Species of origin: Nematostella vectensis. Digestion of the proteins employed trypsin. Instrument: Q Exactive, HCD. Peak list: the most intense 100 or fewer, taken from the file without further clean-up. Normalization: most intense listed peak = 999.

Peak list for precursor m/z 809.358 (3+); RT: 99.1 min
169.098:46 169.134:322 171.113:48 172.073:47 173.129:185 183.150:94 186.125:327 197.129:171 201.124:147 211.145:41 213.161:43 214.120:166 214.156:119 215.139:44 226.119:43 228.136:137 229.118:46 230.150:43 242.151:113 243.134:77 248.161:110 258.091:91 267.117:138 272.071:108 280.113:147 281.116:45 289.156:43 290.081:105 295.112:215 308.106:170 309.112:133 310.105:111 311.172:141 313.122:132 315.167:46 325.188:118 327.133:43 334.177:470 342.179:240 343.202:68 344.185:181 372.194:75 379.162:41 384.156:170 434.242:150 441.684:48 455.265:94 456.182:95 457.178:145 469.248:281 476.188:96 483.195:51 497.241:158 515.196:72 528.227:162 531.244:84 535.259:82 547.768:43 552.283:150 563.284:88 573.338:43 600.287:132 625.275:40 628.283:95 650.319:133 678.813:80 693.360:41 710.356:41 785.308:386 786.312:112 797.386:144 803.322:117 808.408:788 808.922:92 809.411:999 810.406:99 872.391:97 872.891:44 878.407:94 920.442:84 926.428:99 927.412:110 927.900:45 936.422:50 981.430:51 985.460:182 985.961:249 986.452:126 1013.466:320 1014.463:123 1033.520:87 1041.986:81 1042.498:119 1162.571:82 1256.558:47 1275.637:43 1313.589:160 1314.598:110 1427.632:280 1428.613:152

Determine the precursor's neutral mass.
2425.052 Da, which is the difference m/z − 1.00728 multiplied by 3.

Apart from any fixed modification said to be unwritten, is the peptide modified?
Reportable modification: yes; carbamidomethylation on C2 and carbamidomethylation on C7.

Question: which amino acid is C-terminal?
Lysine (K)

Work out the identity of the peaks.
248.161 y_2 +TK
434.242 y_3 +W
563.284 y_4 +E
650.319 y_5 +S
797.386 y_6 +F
926.428 y_7 +E
1013.466 y_8 +S
1256.558 y_10 +GW
1313.589 y_11 +G
1427.632 y_12 +N
290.081 b_2 +EC(cam)
803.322 b_7
230.150 y_2-H2O
272.071 b_2-H2O
528.227 b_5-H2O
625.275 b_6-H2O
785.308 b_7-H2O
441.684 b_8-H2O^2+
981.430 b_9-H2O
311.172 internal PVN
786.312 b_7-H2O M+1
1014.463 y_8 M+1
1314.598 y_11 M+1

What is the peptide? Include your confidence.
EC(cam)GKAPC(cam)PVNGGWSEFSEWTK, 90%